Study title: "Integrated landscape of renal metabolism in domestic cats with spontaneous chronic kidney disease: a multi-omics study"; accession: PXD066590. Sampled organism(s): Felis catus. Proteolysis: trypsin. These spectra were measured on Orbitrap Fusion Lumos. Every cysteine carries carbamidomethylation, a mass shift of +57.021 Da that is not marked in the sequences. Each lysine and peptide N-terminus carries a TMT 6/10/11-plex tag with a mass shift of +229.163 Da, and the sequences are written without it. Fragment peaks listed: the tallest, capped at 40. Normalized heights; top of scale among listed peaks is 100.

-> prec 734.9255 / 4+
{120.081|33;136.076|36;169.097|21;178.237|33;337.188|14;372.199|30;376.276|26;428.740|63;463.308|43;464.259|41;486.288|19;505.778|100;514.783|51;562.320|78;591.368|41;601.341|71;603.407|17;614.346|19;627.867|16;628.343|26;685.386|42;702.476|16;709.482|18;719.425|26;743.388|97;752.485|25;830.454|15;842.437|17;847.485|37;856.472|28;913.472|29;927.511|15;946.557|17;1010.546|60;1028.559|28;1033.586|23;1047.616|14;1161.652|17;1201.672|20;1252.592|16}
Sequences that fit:
1. NAAQELATLLLSLPAPASVQQQSK, 99%
Theoretical neutral mass: 2935.6748 Da | Intensity explained: 51% | Cleavages seen: 15 of 23 | Protein's organism: Felis catus | Neutral mass: 2935.673 Da
Identified fragments:
mz,ion
169.097,int PA
337.188,int PAPA
376.276,y1
463.308,y2
486.288,b3
591.368,y3
601.341,y9++
614.346,b4
628.343,y10-NH3++
685.386,y11++
719.425,y4
743.388,b5
830.454,y5-NH3
847.485,y5
856.472,b6
927.511,b7
946.557,y6
1010.546,b8-H2O
1028.559,b8
1033.586,y7
1201.672,y9